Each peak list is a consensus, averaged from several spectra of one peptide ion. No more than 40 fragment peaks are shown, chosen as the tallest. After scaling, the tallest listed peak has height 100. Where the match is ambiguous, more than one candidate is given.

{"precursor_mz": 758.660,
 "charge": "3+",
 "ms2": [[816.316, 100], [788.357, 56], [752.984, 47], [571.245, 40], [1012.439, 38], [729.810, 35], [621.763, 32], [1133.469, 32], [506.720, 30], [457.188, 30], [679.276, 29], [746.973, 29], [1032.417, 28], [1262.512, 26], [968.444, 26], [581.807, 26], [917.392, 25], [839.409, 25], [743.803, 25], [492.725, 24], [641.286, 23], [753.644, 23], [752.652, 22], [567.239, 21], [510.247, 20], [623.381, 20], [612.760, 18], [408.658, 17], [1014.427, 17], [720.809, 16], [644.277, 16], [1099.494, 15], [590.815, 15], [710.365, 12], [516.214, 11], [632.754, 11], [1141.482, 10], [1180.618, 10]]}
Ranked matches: {"SHGFSQDGPVETDEFMSFEK": 0.99}
Mods: none
Chemical formula: C99H140N24O36S
Calculated monoisotopic mass: 2272.9583 Da
Order not shown by the fragments: S1-S5, D7-G8, S17-K20
Assignments: b8 (816.316), y6 (788.357), p-NH3+++ (752.984), b11++ (571.245), b10 (1012.439), y12++ (729.810), b12++ (621.763), y9 (1133.469), b10++ (506.720), b9++ (457.188), b13++ (679.276), y8 (1032.417), y10 (1262.512), y7 (917.392), b14++ (743.803), y5 (641.286), p-H2O+++ (752.652), y9++ (567.239), y4 (510.247), b12-H2O++ (612.760), b8++ (408.658), y8-H2O (1014.427), y12-H2O++ (720.809), b6 (644.277), b5 (516.214), b11 (1141.482)

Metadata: The sample material stems from Zea mays. Which fragmentation method? CID.